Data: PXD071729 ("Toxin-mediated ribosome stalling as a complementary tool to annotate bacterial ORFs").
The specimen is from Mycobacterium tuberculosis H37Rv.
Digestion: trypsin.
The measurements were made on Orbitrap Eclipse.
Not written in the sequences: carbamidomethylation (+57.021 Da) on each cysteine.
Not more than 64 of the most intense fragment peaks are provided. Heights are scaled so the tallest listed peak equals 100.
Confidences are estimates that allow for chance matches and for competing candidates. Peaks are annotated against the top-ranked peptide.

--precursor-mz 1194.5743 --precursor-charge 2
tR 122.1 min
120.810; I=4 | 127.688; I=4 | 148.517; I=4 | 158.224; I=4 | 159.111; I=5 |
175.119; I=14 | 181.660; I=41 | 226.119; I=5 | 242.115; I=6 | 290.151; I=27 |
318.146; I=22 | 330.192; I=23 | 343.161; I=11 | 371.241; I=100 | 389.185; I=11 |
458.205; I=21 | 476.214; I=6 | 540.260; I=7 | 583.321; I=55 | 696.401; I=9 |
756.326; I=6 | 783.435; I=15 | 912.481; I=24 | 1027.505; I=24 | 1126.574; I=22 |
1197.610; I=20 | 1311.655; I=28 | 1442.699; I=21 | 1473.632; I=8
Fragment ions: 175.119: y_1; 371.241: y_3; 583.321: y_5; 696.401: y_6; 783.435: y_7; 912.481: y_8; 1027.505: y_9; 1126.574: y_10; 1197.610: y_11; 1311.655: y_12; 1442.699: y_13; 318.146: b_2; 389.185: b_3; 476.214: b_4; 458.205: b_4-H2O; 290.151: a_2
Peptide matches:
- W[Dioxidation]VASVEELMNAVDESIPDPVR (confidence 0.90)
Modifications: dioxidation on W1
Precursor error: +1.1 ppm
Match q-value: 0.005
From protein: Elongation factor Tu (tuf, P9WNN1)
Residues the ladder does not order: W1-V2, V5-L8, P17-D18, P19-V20